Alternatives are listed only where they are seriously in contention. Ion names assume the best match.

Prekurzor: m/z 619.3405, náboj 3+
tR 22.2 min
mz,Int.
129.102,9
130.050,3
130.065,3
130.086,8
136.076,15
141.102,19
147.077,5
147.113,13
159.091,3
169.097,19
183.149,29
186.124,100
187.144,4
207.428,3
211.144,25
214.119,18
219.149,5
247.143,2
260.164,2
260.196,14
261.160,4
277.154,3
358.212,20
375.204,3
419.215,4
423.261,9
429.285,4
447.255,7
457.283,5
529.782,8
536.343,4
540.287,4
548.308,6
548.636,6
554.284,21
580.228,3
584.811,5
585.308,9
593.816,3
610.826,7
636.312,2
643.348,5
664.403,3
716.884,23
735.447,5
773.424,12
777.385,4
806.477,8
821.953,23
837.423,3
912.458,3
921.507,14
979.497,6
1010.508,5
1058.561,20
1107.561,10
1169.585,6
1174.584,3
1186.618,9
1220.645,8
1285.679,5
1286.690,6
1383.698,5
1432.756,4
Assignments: 147.113 (y1 +K), 260.196 (y2 +L), 423.261 (y3 +Y), 536.343 (y4 +L), 664.403 (y5 +Q), 735.447 (y6 +A), 806.477 (y7 +A), 921.507 (y8 +D), 1058.561 (y9 +H), 529.782 (y9^2+), 1186.618 (y10 +Q), 593.816 (y10^2+), 1285.679 (y11 +V), 643.348 (y11^2+), 1432.756 (y12 +F), 716.884 (y12^2+), 773.424 (y13^2+ +L), 821.953 (y14^2+ +P), 214.119 (b2 +NV), 129.102 (y1-18), 130.086 (y1-17), 260.164 (y4-17^2+), 1169.585 (y10-17), 584.811 (y10-18^2+), 186.124 (a2), 183.149 (internal-PL-28), 211.144 (internal-PL), 219.149 (internal-FV-28), 247.143 (internal-FV), 261.160 (internal-LF), 277.154 (internal-LY), 358.212 (internal-PLF), 375.204 (internal-FVQ), 457.283 (internal-VPLF), 136.076 (Imm-Y), 1286.690 (y11 iso1)
Likeliest peptide: NVPLFVQHDAAQLYLK
ID confidence: high
Elemental formula: C87H134N22O23; Monoisotopic mass: 1854.9992 Da; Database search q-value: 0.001; Source protein: Ubl carboxyl-terminal hydrolase 18 (USP18, Q9UMW8); Residues: 131-146; Protein's organism: Homo sapiens; Termini: one end was not made by the enzyme; Order not fixed by the main ion series: N1-V2

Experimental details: The sample analysed here came from Homo sapiens. The study asks which features make USP18 specific for deconjugating ISG15, by comparison with its inactive paralog USP41. For mass spectrometry, USP18 was expressed in HEK293T cells, pulled down by FLAG immunoprecipitation (with FLAG-tagged ISG15), and the USP18 gel band was analysed for interactors and post-translational modifications against a control pulldown. Conditions of this sample: strain: HEK293T; material: cells (immunoprecipitate gel band); extract: anti-FLAG immunoprecipitation. Digestion enzyme: trypsin. Fragmentation: HCD; instrument: Q Exactive HF.